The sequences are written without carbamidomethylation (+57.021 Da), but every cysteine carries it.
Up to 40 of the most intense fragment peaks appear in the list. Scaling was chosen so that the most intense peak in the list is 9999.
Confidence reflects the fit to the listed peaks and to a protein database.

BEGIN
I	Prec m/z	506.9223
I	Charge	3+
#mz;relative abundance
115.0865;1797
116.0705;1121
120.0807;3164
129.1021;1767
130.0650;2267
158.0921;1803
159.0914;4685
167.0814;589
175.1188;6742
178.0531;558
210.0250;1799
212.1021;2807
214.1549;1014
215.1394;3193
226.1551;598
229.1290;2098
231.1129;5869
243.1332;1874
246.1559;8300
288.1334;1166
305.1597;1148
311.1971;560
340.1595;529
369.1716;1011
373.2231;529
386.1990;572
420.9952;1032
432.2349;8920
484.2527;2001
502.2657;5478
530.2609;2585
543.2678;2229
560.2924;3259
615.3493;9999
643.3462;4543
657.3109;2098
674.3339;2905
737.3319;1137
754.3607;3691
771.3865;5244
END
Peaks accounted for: 175.12 is y1+ +R; 246.16 is y2+ +A; 432.23 is y3+ +W; 560.29 is y4+ +Q; 674.33 is y5+ +N; 771.39 is y6+ +P; 386.20 is y6++; 158.09 is y1-NH3+; 229.13 is y2-NH3+; 543.27 is y4-NH3+; 657.31 is y5-NH3+; 754.36 is y6-NH3+; 212.10 is internal PN; 215.14 is internal LE-CO; 243.13 is internal LE; 340.16 is internal PNQ; 120.08 is imm F; 159.09 is imm W
Suggested sequence: GLEFMGLPNQWAR, confident
PTMs: none | Formula: C69H103N19O18S | Species: Homo sapiens | Precursor neutral mass: 1517.745 Da | Order taken from the database: G1-L7

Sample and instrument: The biological material was derived from Homo sapiens. Recorded for this sample: material: cerebrospinal fluid. Peptides were generated by digestion with trypsin. The instrument used was Q Exactive. The software merged each recognised isotope cluster into one peak at charge 1.